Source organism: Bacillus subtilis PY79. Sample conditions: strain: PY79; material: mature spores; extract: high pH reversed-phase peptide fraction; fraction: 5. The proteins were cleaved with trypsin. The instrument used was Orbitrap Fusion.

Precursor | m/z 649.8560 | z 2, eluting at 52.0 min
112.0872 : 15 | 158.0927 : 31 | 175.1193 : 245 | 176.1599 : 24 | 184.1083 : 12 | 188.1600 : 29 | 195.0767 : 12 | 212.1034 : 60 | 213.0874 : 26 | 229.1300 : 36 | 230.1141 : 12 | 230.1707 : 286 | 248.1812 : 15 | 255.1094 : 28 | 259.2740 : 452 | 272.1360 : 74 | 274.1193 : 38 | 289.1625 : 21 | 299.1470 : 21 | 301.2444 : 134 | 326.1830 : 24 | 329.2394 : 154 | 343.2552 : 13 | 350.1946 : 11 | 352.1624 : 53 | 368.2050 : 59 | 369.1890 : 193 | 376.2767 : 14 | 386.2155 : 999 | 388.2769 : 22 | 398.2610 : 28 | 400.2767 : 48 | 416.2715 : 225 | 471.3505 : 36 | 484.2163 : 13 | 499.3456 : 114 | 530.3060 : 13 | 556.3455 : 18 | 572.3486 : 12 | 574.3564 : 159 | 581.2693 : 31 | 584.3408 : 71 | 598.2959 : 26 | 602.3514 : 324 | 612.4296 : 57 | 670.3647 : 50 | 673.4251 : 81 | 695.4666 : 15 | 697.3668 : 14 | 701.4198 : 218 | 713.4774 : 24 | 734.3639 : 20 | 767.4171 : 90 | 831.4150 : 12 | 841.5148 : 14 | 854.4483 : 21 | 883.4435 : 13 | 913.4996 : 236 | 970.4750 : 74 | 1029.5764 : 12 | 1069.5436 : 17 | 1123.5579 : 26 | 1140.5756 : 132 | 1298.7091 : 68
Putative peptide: [TMT6plex]-VSWVPDPNR (0.99)
Modifications: a TMT 6/10/11-plex tag on the N-terminus
Formula: C56[13C]4H92N15[15N]O16
Monoisotopic mass: 1297.6982 Da
Precursor error: -0.6 ppm
Bonds covered: 7 of 8
Source protein: Isochorismatase (dhbB, P45743)
Location: 22-30
Order not shown by the fragments: P5-D6
Fragment ions: {"112.0872": "Imm-R-NH3", "158.0927": "y1-NH3+", "175.1193": "y1+", "184.1083": "int. PN-CO", "212.1034": "int. PN", "213.0874": "int. PD", "230.1707": "cleaved tag", "272.1360": "y2-NH3+", "274.1193": "int. SW", "289.1625": "y2+", "301.2444": "a1+", "329.2394": "b1+", "368.2050": "y3-H2O+", "369.1890": "y3-NH3+", "386.2155": "y3+", "388.2769": "a2+", "398.2610": "b2-H2O+", "416.2715": "b2+", "484.2163": "y4-NH3+", "574.3564": "a3+", "581.2693": "y5-NH3+", "584.3408": "b3-H2O+", "598.2959": "y5+", "602.3514": "b3+", "673.4251": "a4+", "697.3668": "y6+", "701.4198": "b4+", "883.4435": "y7+", "913.4996": "b6+", "970.4750": "y8+", "1298.7091": "precursor+"}